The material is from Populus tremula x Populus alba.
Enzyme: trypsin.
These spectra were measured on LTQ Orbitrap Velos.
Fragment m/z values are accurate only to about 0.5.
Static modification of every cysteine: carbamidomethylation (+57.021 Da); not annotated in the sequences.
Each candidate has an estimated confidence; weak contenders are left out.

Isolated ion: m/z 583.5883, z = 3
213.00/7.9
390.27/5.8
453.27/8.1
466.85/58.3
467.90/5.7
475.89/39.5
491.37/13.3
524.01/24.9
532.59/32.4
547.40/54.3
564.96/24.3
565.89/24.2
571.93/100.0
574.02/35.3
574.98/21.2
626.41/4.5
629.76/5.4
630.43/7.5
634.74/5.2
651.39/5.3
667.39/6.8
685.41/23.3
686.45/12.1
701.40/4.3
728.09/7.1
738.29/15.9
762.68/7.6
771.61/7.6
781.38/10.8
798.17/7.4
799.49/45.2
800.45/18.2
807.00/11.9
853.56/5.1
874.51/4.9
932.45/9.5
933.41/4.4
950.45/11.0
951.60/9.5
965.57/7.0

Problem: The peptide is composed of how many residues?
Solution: Number of residues: 16.

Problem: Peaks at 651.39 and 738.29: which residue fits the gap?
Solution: The residue mass of serine (S) is 87.03, which matches the gap of 86.90.

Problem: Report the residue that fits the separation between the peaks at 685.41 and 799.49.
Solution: Gap of 114.08 observed, consistent with residue mass 114.04 for asparagine (N).

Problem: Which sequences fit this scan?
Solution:
  SPNTDGINPDSCTNTR [very strong]

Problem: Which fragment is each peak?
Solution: [(390.27, "y3"), (466.85, "y8-H2O++"), (475.89, "y8++"), (491.37, "y4"), (524.01, "y9-H2O++"), (532.59, "y9++"), (629.76, "b12++"), (651.39, "y5"), (667.39, "b7-H2O"), (685.41, "b7"), (686.45, "b7 isotope"), (738.29, "y6"), (781.38, "b8-H2O"), (799.49, "b8"), (800.45, "b8 isotope"), (853.56, "y7"), (932.45, "y8-H2O"), (933.41, "y8-H2O isotope"), (950.45, "y8")]